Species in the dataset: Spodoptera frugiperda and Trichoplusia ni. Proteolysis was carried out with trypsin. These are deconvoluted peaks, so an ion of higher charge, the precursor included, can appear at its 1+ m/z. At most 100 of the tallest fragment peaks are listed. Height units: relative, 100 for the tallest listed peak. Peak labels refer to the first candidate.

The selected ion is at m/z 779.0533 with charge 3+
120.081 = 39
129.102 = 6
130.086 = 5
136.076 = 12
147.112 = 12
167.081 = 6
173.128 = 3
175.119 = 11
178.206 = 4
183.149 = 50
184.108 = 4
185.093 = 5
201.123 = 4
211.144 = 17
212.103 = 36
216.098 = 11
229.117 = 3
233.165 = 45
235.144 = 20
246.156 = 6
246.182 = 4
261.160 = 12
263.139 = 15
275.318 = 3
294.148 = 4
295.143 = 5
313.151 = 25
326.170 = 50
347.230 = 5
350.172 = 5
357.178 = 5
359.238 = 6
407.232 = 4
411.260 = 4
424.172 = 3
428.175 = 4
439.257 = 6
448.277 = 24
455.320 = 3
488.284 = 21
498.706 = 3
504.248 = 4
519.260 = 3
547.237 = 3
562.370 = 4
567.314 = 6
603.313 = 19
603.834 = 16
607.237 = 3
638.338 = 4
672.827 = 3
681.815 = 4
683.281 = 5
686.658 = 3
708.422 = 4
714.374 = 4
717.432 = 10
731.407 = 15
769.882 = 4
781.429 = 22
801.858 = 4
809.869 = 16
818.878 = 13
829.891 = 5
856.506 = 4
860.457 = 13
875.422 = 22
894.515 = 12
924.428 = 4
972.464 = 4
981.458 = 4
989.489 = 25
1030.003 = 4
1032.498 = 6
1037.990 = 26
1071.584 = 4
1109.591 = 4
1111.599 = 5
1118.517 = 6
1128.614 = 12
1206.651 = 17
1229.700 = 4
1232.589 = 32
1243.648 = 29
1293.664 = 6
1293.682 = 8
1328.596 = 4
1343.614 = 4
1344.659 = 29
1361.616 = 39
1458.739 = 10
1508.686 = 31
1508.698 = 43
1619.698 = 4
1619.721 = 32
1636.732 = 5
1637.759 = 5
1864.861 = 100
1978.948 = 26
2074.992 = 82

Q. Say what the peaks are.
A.
m/z 175.119: y1
m/z 246.156: y2
m/z 359.238: y3
m/z 488.284: y4
m/z 603.313: y5
m/z 731.407: y6
m/z 860.457: y7
m/z 989.489: y8
m/z 1118.517: y9
m/z 1232.589: y10
m/z 1361.616: y11
m/z 1508.686: y12
m/z 1636.732: y13
m/z 818.878: y13^2
m/z 875.422: y14^2
m/z 1864.861: y15
m/z 2074.992: y17
m/z 1037.990: y17^2
m/z 261.160: b2
m/z 924.428: b15^2
m/z 714.374: y6-NH3
m/z 972.464: y8-NH3
m/z 1343.614: y11-H2O
m/z 1619.721: y13-NH3
m/z 809.869: y13-H2O^2
m/z 233.165: a2
m/z 183.149: int LP-CO
m/z 201.123: int ID-CO
m/z 211.144: int LP
m/z 229.117: int ID
m/z 326.170: int PID
m/z 357.178: int DLQ
m/z 439.257: int LPID
m/z 504.248: int DLQF
m/z 567.314: int PIDLQ
m/z 120.081: F immonium

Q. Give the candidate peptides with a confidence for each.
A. FLPIDLQFENEEEKDEIAR
Confidence in the match: 99%

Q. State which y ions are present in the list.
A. y1, y2, y3, y4, y5, y6, y7, y8, y9, y10, y11, y12, y13, y14, y15 and y17.

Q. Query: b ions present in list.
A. b2 and b15.

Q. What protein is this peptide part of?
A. Carboxylic ester hydrolase (LOC113492795, A0A7E5VDE6, Trichoplusia ni), residues 354 to 372.